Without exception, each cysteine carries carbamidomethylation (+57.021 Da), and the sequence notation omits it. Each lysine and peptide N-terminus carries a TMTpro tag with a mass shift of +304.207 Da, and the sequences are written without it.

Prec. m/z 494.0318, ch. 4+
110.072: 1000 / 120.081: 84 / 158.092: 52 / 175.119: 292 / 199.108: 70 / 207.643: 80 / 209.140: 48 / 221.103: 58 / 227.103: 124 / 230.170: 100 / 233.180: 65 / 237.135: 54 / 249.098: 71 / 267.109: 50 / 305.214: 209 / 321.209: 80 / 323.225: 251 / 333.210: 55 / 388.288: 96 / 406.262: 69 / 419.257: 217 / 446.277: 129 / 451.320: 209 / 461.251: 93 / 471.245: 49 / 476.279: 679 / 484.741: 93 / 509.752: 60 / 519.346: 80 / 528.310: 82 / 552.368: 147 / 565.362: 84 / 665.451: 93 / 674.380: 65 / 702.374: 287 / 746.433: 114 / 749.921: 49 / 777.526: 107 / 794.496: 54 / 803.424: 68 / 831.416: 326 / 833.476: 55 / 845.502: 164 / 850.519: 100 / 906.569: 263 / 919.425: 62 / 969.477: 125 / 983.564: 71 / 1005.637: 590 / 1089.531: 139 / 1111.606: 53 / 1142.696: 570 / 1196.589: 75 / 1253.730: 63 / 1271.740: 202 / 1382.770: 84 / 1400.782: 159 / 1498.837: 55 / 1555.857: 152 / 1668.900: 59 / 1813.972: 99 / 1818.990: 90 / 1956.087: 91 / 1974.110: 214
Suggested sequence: NGPEEHVEAVKR (0.99)
Modifications: only the fixed ones; Elemental formula: C73[13C]14H143N21[15N]4O26; Calculated monoisotopic mass: 1972.0987 Da; Intensity explained: 61%; Bonds covered: 9 of 11; Taxon: Python bivittatus; Stretches of unproven order: A9-K11
Ion assignments: 110.072 Imm-H; 158.092 y1-NH3; 175.119 y1; 199.108 int(PE-CO); 209.140 int(HV-CO); 227.103 int(PE); 237.135 int(HV); 249.098 int(EH-H2O); 267.109 int(EH); 305.214 cleaved tag; 419.257 b1; 476.279 b2; 484.741 b6 2+; 674.380 a4; 702.374 b4; 777.526 y4; 803.424 a5; 831.416 b5; 906.569 y5; 1005.637 y6; 1142.696 y7; 1196.589 b8; 1253.730 y8-H2O; 1271.740 y8; 1382.770 y9-H2O; 1400.782 y9

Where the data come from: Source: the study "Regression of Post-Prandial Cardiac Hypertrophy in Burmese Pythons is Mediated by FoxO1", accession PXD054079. The sample originates from Python bivittatus. Recorded for this sample: material: heart ventricle tissue; mixed: pooled feeding timepoints (TMT multiplex). The enzyme used for digestion was trypsin. Acquisition was done on Q Exactive HF-X. These are deconvoluted peaks, so an ion of higher charge, the precursor included, can appear at its 1+ m/z.